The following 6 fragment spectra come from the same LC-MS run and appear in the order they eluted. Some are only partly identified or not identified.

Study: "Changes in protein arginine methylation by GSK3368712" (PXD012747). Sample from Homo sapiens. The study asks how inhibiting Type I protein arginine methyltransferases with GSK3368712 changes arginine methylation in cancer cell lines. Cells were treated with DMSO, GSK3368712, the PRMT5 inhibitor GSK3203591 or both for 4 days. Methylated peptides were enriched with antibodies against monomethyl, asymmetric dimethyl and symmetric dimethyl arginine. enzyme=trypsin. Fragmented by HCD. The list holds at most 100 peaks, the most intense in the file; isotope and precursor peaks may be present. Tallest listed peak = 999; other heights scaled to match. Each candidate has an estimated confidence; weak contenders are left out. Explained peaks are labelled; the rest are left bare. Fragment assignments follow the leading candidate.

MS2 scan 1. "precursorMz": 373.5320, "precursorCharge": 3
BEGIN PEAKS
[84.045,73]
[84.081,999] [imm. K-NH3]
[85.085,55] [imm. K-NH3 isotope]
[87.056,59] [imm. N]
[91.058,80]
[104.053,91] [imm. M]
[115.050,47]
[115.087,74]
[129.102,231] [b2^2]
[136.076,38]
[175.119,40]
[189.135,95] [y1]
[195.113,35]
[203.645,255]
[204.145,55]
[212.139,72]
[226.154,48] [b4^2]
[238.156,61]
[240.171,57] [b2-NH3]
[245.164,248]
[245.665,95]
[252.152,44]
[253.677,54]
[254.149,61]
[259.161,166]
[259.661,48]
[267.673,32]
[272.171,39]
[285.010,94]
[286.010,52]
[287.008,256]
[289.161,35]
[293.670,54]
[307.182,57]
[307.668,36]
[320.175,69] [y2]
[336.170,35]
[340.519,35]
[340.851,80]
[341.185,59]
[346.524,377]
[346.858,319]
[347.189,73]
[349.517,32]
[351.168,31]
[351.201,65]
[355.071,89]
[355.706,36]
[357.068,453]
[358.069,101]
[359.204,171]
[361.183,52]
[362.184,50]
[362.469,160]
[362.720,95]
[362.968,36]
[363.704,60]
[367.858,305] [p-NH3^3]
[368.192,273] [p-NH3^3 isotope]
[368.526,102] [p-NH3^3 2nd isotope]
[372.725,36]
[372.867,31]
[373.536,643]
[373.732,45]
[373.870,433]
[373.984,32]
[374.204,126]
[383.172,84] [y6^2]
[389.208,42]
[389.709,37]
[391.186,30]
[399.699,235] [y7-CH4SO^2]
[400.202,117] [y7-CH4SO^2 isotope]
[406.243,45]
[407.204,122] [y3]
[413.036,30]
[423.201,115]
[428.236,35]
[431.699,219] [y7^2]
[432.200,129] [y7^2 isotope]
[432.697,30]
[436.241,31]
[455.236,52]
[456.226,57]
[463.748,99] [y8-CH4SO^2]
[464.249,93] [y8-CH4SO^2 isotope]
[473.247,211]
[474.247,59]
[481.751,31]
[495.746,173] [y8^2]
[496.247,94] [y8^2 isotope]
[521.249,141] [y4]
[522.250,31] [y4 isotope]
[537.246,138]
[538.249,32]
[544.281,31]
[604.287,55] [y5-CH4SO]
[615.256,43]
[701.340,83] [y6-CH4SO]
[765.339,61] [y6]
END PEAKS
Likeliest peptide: KKPPM(ox)NSMR(me) (85%); or KKPPMNSM(ox)R(me) (10%)
Bonds covered: 8 of 8
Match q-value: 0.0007
Protein match: RNA-binding protein EWS (EWSR1, Q01844)

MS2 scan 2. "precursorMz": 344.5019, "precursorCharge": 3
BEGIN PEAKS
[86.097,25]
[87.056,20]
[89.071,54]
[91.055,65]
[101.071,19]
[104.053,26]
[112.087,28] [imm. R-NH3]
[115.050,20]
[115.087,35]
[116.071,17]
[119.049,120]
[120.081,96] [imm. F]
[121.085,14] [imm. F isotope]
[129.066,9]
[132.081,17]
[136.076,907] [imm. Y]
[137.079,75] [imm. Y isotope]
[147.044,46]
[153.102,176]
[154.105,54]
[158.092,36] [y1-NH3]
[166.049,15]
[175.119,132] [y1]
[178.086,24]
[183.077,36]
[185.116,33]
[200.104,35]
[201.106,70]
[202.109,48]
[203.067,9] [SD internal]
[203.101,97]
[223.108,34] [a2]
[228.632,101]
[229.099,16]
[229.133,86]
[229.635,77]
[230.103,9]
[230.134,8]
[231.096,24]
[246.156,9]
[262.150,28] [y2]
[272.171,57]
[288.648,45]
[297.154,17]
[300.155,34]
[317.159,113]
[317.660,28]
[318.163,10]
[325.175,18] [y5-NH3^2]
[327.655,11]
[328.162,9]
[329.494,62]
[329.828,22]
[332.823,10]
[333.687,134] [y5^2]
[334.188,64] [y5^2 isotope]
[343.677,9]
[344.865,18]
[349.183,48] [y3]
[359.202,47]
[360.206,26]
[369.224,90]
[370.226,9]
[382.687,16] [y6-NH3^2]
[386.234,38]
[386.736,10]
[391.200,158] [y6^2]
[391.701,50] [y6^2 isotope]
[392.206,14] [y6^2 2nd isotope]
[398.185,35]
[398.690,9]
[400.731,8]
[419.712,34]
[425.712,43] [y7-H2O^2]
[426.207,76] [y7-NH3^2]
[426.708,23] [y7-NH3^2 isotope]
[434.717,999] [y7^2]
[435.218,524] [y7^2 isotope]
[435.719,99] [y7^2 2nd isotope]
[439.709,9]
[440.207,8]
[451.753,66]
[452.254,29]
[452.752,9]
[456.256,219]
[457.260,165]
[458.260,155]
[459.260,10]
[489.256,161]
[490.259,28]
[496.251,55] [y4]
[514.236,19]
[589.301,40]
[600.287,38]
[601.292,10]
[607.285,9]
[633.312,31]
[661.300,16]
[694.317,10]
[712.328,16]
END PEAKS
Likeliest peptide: YSDR(me)FSSR (99%)
Bonds covered: 7 of 7
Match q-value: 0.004
Protein match: Serine/arginine-rich splicing factor 5 (SRSF5, Q13243)

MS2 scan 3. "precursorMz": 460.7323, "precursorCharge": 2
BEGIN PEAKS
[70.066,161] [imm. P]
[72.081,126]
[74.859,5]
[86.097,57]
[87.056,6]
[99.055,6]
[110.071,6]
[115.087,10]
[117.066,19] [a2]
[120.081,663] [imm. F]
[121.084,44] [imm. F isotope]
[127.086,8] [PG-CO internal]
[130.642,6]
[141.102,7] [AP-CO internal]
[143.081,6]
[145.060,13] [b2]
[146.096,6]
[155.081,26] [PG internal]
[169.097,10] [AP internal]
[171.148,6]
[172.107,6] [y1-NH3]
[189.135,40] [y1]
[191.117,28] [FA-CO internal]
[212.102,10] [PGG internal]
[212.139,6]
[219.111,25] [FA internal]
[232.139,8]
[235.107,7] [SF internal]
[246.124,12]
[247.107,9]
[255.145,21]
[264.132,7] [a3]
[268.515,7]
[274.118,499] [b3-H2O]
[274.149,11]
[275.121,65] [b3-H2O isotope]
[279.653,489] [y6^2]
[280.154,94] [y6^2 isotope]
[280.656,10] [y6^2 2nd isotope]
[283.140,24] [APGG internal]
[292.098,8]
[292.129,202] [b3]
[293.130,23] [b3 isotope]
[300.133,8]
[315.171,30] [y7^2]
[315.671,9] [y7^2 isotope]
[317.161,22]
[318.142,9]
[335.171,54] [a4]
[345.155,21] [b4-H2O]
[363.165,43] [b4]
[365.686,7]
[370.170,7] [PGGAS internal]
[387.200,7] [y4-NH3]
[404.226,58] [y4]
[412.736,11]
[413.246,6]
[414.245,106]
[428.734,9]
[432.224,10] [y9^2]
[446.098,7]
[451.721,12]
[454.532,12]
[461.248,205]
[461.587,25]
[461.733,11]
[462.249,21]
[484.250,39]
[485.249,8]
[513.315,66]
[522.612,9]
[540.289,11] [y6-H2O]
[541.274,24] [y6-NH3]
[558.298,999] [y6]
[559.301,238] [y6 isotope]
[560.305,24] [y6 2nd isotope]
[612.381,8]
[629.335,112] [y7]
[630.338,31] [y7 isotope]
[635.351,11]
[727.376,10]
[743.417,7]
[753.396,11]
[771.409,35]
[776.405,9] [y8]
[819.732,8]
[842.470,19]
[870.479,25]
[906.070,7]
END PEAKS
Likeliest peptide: GSFAPGGASR(me) (99%)
Bonds covered: 6 of 9
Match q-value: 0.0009
Protein match: Scaffold attachment factor B1 (SAFB, Q15424)

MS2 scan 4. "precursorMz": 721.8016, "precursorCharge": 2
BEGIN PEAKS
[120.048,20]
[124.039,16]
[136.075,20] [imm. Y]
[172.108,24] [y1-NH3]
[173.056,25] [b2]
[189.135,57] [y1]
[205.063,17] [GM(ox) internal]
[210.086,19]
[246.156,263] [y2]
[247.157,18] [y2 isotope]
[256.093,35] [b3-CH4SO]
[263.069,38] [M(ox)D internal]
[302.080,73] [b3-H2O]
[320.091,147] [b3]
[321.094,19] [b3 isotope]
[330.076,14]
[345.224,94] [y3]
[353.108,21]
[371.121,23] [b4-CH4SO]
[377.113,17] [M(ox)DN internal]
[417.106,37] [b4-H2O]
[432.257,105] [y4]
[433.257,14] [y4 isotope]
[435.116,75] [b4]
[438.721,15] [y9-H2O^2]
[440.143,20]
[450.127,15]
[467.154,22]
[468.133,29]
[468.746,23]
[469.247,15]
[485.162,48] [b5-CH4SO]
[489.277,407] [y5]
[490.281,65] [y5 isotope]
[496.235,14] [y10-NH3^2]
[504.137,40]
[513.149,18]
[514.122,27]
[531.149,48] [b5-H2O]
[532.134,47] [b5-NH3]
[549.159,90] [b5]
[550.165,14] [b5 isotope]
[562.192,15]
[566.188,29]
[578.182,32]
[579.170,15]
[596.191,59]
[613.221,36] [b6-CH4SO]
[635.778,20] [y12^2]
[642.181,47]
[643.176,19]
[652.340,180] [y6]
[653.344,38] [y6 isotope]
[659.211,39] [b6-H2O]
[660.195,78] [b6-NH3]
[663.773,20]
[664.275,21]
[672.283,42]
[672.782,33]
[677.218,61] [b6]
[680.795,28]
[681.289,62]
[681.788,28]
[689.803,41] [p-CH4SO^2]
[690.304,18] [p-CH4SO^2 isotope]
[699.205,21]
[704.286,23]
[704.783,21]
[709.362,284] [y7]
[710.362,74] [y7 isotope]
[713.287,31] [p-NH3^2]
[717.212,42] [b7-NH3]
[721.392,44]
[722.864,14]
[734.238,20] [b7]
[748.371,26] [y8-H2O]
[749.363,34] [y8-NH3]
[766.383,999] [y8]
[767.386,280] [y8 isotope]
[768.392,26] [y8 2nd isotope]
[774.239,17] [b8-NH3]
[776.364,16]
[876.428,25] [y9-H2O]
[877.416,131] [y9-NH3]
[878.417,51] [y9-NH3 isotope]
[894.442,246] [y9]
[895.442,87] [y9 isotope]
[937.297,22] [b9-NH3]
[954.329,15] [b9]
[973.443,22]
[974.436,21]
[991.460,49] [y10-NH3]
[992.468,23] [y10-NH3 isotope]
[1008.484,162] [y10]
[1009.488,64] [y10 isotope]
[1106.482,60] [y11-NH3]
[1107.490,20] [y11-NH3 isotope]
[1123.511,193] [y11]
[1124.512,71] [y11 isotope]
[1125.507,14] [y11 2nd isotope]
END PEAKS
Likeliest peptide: DGM(ox)DNQGGYGSVGR(me) (99%)
Bonds covered: 12 of 13
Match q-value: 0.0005
Protein match: Heterogeneous nuclear ribonucleoprotein H3 (HNRNPH3, P31942)

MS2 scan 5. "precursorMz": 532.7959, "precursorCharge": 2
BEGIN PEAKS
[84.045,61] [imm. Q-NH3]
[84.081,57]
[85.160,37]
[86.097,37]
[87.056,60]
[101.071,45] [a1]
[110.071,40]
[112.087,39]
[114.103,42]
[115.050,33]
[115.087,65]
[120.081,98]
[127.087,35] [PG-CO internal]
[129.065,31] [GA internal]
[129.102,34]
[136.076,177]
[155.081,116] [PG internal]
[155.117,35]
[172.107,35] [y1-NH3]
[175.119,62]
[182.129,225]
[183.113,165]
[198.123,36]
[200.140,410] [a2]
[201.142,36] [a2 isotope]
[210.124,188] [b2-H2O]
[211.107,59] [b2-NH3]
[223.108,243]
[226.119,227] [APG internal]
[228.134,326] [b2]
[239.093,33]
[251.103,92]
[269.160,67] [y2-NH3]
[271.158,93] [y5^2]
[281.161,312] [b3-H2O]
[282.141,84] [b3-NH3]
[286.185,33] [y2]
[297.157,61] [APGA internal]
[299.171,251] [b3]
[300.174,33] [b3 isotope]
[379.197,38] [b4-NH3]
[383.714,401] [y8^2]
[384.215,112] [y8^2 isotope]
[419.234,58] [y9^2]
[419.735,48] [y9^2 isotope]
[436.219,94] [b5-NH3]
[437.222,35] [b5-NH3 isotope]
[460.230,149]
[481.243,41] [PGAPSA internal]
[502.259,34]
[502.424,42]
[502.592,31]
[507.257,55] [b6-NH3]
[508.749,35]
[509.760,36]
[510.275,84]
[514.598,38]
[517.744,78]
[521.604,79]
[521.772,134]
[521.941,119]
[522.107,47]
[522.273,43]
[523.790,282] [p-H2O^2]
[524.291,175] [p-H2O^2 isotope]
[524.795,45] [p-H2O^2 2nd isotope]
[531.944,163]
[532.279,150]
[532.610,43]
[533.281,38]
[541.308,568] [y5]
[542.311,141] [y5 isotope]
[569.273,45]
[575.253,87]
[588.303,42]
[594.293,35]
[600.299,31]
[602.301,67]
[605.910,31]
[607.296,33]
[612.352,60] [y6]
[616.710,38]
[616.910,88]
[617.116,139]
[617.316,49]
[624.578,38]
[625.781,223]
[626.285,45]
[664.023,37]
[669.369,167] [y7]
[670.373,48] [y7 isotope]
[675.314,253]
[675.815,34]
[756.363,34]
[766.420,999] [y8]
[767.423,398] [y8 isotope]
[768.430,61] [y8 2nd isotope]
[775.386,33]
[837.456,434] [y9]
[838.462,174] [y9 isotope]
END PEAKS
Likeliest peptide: QVAPGAPSAPR(me) (99%)
Bonds covered: 6 of 10
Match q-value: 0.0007
Protein match: Protein LSM14 homolog A (LSM14A, Q8ND56)

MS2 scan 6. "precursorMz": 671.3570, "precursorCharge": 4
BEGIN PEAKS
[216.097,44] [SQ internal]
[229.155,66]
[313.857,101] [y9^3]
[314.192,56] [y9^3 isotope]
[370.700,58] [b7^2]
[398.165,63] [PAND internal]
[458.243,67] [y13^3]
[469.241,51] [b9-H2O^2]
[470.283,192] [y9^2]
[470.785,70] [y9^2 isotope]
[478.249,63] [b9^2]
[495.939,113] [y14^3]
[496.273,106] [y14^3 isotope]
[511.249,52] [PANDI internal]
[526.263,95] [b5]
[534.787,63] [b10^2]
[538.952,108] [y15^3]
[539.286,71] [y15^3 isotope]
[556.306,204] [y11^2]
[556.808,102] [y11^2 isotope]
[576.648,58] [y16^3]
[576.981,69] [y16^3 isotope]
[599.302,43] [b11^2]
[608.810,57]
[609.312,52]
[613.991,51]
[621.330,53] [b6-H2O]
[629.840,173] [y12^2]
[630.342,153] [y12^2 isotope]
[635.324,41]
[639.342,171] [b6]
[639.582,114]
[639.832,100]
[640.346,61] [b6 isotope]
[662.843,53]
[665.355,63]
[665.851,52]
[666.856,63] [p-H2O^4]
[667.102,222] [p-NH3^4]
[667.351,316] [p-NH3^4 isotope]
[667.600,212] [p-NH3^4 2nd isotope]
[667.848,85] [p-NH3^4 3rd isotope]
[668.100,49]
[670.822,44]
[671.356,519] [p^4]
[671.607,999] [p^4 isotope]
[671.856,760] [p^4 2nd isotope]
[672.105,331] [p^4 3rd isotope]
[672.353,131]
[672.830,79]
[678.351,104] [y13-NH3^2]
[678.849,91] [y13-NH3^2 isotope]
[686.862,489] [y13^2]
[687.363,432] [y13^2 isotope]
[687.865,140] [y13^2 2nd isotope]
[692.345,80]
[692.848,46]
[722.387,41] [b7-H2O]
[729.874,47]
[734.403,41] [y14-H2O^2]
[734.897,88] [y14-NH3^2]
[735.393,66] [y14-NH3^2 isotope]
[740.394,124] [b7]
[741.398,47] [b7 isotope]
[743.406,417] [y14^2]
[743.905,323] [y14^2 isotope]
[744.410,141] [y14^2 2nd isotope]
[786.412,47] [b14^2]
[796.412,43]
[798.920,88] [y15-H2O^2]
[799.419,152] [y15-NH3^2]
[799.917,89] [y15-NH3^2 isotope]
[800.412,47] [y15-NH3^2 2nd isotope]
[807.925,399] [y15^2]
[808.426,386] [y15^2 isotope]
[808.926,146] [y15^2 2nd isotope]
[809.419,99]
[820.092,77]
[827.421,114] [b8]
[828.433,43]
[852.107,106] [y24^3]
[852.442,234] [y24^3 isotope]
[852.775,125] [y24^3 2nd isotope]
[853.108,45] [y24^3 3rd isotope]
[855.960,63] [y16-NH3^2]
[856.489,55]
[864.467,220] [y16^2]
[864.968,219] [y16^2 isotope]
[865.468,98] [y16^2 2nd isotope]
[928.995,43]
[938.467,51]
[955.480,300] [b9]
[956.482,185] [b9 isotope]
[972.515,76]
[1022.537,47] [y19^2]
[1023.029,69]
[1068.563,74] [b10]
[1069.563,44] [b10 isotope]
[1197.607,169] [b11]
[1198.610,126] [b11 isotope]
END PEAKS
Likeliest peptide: KPANDITSQLEINFGDLGR(me)PGRGGR (45%); or KPANDITSQLEINFGDLGRPGR(me)GGR (45%)
Protein match: SERPINE1 mRNA-binding protein 1 (SERBP1, Q8NC51)